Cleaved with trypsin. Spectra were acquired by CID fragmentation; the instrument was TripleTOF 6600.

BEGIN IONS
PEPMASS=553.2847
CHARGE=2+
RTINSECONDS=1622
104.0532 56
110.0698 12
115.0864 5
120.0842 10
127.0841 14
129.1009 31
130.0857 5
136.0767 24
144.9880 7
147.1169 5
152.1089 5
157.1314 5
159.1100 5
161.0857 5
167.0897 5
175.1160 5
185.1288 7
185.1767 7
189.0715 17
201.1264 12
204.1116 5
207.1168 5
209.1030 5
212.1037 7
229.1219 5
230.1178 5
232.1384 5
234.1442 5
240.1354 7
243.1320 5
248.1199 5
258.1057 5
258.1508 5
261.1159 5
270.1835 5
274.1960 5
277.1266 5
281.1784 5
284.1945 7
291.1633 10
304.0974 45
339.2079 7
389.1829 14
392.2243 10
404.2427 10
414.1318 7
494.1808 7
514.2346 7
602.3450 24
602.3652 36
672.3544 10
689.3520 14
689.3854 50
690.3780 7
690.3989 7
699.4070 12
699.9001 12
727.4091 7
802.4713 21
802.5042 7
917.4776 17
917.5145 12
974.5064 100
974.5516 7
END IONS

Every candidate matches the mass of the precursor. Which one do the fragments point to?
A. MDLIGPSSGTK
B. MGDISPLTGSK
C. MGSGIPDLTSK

B, that is, MGDISPLTGSK.

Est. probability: 99%
Fragment annotation: 104.0532 = Imm-M; 129.1009 = y1-18; 130.0857 = y1-17; 189.0715 = b2; 234.1442 = y2; 291.1633 = y3; 304.0974 = b3; 602.3450 = y6; 672.3544 = y7-17; 689.3854 = y7; 802.4713 = y8; 917.4776 = y9; 974.5064 = y10